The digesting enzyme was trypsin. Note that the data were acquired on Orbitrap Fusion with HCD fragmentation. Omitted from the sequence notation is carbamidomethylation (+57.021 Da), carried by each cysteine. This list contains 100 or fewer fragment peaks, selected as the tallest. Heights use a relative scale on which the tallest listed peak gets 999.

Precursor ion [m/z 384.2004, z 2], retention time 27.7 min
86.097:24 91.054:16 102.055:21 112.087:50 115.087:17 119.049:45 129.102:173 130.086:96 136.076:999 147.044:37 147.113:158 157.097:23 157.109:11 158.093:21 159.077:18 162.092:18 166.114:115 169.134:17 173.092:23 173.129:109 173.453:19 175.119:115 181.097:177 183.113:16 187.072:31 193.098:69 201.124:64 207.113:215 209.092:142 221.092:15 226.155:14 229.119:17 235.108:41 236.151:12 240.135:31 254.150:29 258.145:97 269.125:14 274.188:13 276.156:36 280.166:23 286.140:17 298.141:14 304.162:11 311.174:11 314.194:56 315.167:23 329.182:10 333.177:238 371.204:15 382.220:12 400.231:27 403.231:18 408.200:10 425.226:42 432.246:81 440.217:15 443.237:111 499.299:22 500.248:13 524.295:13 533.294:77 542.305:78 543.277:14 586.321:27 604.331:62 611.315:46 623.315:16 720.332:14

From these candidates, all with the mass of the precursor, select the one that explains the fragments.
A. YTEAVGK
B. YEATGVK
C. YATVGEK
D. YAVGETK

Candidate C. Count of matched b and y ions: 2 for A, 2 for B, 7 for C and 4 for D.

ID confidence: 0.99
Assignments: 147.113 y(1) +K | 276.156 y(2) +E | 333.177 y(3) +G | 432.246 y(4) +V | 533.294 y(5) +T | 604.331 y(6) +A | 235.108 b(2) +YA | 129.102 y(1)-18 | 130.086 y(1)-17 | 258.145 y(2)-18 | 315.167 y(3)-18 | 586.321 y(6)-18 | 207.113 a(2) | 157.097 VG internal | 159.077 GE-28 internal | 173.092 AT internal | 173.129 TV-28 internal | 183.113 TV-18 internal | 187.072 GE internal | 201.124 TV internal | 286.140 VGE internal | 329.182 ATVG internal | 102.055 E immonium | 136.076 Y immonium